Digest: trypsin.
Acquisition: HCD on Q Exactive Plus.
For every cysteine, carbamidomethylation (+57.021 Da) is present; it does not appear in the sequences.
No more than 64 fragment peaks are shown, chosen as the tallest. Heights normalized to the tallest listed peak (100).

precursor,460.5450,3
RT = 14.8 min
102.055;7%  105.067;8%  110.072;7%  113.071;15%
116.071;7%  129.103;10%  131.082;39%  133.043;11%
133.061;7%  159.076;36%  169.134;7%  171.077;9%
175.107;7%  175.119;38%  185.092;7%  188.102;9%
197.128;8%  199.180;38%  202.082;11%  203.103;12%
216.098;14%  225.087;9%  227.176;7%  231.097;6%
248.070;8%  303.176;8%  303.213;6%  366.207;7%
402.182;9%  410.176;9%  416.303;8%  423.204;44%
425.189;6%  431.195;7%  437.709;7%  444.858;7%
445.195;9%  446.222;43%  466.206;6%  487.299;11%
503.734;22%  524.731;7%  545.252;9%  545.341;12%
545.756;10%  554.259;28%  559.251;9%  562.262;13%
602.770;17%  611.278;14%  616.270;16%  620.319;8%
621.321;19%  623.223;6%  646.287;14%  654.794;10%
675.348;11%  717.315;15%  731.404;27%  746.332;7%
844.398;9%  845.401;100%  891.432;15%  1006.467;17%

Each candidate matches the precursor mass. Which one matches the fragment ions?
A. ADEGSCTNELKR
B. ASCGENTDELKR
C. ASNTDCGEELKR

C, sequence ASNTDCGEELKR. Count of matched b and y ions: 5 for A, 7 for B and 14 for C.

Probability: 99%
Fragment assignments: 102.055 is E immonium | 131.082 is a2 | 133.043 is C(cam) immonium | 159.076 is b2 | 175.119 is y1 | 188.102 is int. NT-CO | 202.082 is int. SN | 216.098 is int. NT | 303.213 is y2 | 366.207 is y6^2+ | 416.303 is y3 | 437.709 is y7-NH3^2+ | 446.222 is y7^2+ | 503.734 is y8^2+ | 545.252 is y9-H2O^2+ | 545.341 is y4 | 545.756 is y9-H2O^2+ iso1 | 554.259 is y9^2+ | 602.770 is y10-NH3^2+ | 611.278 is y10^2+ | 646.287 is y11-NH3^2+ | 654.794 is y11^2+ | 731.404 is y6 | 891.432 is y7 | 1006.467 is y8